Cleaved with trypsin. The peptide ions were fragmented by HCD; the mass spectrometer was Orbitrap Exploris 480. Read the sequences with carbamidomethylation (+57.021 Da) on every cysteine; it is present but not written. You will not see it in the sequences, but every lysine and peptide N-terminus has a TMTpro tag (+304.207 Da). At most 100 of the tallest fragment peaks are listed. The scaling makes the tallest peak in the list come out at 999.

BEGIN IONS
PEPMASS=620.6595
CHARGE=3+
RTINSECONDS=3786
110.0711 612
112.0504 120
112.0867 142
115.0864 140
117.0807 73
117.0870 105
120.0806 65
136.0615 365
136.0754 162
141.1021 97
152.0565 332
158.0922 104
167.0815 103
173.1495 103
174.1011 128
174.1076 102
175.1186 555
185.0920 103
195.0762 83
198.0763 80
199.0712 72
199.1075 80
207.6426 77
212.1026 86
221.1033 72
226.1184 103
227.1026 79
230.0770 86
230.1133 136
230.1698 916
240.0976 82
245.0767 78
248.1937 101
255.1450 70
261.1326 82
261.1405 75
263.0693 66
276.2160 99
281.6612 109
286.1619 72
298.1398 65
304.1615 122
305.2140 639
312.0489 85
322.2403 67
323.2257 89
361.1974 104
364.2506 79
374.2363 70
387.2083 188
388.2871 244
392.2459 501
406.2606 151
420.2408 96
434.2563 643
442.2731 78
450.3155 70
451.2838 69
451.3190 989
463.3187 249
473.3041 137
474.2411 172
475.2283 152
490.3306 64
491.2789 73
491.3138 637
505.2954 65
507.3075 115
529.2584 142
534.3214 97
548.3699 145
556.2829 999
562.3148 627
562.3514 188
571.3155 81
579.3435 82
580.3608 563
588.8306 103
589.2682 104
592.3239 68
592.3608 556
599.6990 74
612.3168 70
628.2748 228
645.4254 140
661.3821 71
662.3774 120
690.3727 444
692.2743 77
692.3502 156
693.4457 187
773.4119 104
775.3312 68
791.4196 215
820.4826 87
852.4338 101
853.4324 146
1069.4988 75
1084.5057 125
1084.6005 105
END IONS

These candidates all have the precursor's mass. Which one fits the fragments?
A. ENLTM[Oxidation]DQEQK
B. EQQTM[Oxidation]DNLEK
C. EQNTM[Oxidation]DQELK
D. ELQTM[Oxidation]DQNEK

Option B, EQQTM[Oxidation]DNLEK. Tally of matched b and y ions: 3 for A, 7 for B, 4 for C and 4 for D.

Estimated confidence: 99%
Ion assignments:
y1 451.32
y2 580.36
y3 693.45
b1 434.26
b2 562.31
b3 690.37
b4 791.42
y2-18 562.35
b4-18 773.41
a1 406.26
a2 534.32
a3 662.38
intact tag 305.21